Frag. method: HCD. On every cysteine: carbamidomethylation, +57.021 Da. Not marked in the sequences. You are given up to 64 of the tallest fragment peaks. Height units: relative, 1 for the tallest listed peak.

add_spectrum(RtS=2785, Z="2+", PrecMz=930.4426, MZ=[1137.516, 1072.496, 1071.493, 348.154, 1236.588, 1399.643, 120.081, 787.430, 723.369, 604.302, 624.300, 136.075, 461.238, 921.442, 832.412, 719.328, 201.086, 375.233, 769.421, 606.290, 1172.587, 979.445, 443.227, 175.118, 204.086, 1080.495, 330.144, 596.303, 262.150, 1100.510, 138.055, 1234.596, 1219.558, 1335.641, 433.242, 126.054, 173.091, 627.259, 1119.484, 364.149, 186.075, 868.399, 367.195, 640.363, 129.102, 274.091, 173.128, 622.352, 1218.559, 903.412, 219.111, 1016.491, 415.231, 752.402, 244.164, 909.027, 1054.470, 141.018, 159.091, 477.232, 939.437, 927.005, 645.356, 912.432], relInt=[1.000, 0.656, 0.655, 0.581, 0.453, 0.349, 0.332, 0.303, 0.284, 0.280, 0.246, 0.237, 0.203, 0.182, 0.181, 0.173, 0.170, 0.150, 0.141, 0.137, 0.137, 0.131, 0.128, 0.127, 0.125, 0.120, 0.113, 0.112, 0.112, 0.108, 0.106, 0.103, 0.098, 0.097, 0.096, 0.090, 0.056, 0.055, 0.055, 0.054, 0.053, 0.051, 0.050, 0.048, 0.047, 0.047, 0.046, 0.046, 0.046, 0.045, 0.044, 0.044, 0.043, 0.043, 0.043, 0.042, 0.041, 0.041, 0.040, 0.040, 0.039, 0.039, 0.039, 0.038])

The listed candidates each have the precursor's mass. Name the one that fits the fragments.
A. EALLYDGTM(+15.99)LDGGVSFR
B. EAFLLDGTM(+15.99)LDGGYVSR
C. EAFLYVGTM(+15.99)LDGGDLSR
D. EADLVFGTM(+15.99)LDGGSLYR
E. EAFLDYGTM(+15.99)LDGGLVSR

C, i.e. EAFLYVGTM(+15.99)LDGGDLSR.

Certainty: near certain
Peak identities: Imm-F (120.081), Imm-Y (136.075), a2 (173.091), y1 (175.118), b2 (201.086), int AF (219.111), y2 (262.150), b3-H2O (330.144), b3 (348.154), y3 (375.233), a4 (433.242), b4-H2O (443.227), b4 (461.238), a5 (596.303), y6 (604.302), b5-H2O (606.290), b5 (624.300), y7 (719.328), b6 (723.369), y8 (832.412), prec-H2O^2+ (921.442), y9 (979.445), y10-CH4SO (1016.491), y10 (1080.495), y11 (1137.516), y12-CH4SO (1172.587), y12-NH3 (1219.558), y12 (1236.588), y13-CH4SO (1335.641), y13 (1399.643)